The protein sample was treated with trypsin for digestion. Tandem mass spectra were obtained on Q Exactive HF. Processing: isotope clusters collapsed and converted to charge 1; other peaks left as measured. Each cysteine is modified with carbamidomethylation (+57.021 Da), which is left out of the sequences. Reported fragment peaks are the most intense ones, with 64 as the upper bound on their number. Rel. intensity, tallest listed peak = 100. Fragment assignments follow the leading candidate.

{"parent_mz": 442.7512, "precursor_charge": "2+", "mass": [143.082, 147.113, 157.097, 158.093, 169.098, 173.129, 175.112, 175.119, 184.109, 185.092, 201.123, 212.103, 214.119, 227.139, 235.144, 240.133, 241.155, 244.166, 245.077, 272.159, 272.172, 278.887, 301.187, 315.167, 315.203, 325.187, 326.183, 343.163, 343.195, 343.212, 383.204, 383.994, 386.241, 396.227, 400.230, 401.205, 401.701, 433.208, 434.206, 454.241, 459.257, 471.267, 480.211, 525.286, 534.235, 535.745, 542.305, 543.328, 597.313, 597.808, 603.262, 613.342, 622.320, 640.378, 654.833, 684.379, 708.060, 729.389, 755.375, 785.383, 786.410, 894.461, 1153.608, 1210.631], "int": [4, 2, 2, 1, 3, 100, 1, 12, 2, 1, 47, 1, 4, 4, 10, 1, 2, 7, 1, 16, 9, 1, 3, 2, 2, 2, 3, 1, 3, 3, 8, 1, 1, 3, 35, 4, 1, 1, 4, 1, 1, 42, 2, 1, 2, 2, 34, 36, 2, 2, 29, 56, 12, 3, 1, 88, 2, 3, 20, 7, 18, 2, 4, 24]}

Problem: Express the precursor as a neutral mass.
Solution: From (m/z − 1.00728) × 2 we get 883.488 Da.

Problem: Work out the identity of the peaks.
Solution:
mz,ion
175.12,y1 +R
343.21,y3 +PA
400.23,y4 +G
471.27,y5 +A
542.31,y6 +A
613.34,y7 +A
684.38,y8 +A
201.12,b2 +SL
272.16,b3 +A
343.20,b4 +A
158.09,y1-NH3
326.18,y3-NH3
383.20,y4-NH3
454.24,y5-NH3
325.19,b4-H2O
396.23,b5-H2O
173.13,a2
244.17,a3
315.20,a4
143.08,AA internal
169.10,PA internal
214.12,AAA internal

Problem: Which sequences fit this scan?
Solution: SLAAAAGPAR
Chance of being right: 99%
Also possible: none in contention

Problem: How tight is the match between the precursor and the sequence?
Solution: The error is +0.3 ppm, given a calculated m/z of 442.7511.